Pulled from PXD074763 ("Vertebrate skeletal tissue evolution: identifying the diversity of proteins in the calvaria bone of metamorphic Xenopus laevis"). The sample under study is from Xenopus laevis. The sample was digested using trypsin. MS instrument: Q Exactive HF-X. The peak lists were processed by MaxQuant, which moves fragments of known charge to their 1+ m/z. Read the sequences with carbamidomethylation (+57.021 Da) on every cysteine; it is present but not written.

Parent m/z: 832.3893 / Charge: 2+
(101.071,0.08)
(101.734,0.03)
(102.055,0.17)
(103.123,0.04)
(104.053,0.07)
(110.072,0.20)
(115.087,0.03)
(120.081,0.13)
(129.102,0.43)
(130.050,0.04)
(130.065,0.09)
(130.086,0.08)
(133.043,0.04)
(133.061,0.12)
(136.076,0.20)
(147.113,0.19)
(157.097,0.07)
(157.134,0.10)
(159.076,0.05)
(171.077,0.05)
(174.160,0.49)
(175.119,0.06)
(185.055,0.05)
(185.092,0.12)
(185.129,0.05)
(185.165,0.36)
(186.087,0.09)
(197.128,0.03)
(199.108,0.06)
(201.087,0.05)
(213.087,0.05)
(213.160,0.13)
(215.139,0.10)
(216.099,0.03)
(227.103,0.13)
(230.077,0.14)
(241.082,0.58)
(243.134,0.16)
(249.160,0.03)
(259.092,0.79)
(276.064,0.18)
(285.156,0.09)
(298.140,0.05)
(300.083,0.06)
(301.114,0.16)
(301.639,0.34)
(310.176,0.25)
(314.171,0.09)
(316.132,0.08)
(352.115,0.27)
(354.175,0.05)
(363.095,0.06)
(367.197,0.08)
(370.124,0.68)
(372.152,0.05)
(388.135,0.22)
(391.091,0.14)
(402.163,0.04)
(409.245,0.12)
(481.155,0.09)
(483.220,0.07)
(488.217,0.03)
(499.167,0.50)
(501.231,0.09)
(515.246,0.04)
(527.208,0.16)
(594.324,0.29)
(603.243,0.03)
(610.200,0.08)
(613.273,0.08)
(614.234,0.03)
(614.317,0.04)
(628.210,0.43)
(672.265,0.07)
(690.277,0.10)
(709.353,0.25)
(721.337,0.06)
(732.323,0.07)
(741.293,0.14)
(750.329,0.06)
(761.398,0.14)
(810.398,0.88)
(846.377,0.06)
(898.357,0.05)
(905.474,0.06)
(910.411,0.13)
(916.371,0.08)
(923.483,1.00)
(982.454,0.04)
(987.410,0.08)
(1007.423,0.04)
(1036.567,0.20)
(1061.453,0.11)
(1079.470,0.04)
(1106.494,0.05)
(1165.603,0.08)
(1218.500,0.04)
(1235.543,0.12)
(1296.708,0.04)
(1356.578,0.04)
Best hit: [Gln->pyro-Glu]-QEEEEILTDGQVYK, near certain, 99%
PTMs: cyclisation to pyroglutamate on the N-terminus
Theoretical neutral mass: 1662.7625 Da
Bonds covered: 11 of 13
Stretches of unproven order: Q1-E2, G10-Q11
Fragment ions: 101.071 -> imm Q; 102.055 -> imm E; 129.102 -> y1-H2O; 130.086 -> y1-NH3; 136.076 -> imm Y; 147.113 -> y1; 186.087 -> internal GQ; 197.128 -> internal LT-H2O; 213.087 -> a2; 215.139 -> internal LT; 241.082 -> b2; 243.134 -> internal EI; 259.092 -> internal EE; 285.156 -> internal GQV; 301.114 -> internal DGQ; 310.176 -> y2; 352.115 -> b3-H2O; 370.124 -> b3; 388.135 -> internal EEE; 402.163 -> internal TDGQ; 409.245 -> y3; 481.155 -> b4-H2O; 499.167 -> b4; 594.324 -> y5; 610.200 -> b5-H2O; 628.210 -> b5; 709.353 -> y6; 741.293 -> b6; 810.398 -> y7; 905.474 -> y8-H2O; 923.483 -> y8; 1036.567 -> y9; 1165.603 -> y10